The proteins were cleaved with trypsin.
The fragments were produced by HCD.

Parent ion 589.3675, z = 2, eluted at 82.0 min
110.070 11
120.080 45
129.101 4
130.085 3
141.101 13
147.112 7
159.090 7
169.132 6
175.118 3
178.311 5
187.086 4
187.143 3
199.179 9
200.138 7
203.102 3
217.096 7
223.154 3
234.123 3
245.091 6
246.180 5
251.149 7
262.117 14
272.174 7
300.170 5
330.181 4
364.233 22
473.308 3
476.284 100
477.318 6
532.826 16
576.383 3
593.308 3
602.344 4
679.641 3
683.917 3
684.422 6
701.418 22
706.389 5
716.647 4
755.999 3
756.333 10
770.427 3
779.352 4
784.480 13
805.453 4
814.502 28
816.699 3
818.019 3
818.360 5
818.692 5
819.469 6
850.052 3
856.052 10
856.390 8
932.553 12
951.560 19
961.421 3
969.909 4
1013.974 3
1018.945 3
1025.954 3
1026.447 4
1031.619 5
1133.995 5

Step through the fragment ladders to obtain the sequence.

The 2+ precursor ion, m/z 589.3675, has neutral mass 1176.720 Da.

Stepping through the y ions from the C-terminus, beginning from water plus a proton (19.018):
y1 147.112: +128.094 = K
y2 246.180: +99.068 = V
y4 473.308: +227.128 = a gap consistent with A + R, or L/I + N, or Q + V
y5 602.344: +129.036 = E
y6 701.418: +99.074 = V
y7 814.502: +113.084 = L/I
y8 951.560: +137.058 = H
Subtracting the last y ion from MH+: 226.17 = possibly L/I + L/I

b ladder as read from the N-terminus, with a proton (1.007) as the base:
b ion 364.233: +363.226 = unidentified residues
b ion 477.318: +113.085 = L/I
b ion 576.383: +99.065 = V
b ion 819.469: +243.086 = a gap consistent with D + Q, or E + N, or G + W
b ion 932.553: +113.084 = L/I
b ion 1031.619: +99.066 = V
How far from the last b ion to MH+ minus water? 128.10 = K

Across the two ladders, b 819.469 to the complement of y 473.308: 114.04 = N

What the steps support is <226.17>HLVENLVK; they leave the rest open. Each L may be isoleucine.

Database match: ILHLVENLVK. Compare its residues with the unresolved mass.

- IL: calculated 226.168, observed 226.17
Whole peptide: calculated 1176.723 Da, measured 1176.720.

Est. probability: 99%
Annotation: immonium H at 110.070 | y1-18 at 129.101 | y1-17 at 130.085 | y1 at 147.112 | a2 at 199.179 | internal LH-28 at 223.154 | y2 at 246.180 | internal LH at 251.149 | b3 at 364.233 | y4 at 473.308 | y8^2 at 476.284 | b4 at 477.318 | y9^2 at 532.826 | b5 at 576.383 | y5 at 602.344 | y6 at 701.418 | y7 at 814.502 | b7 at 819.469 | b8 at 932.553 | y8 at 951.560 | b9 at 1031.619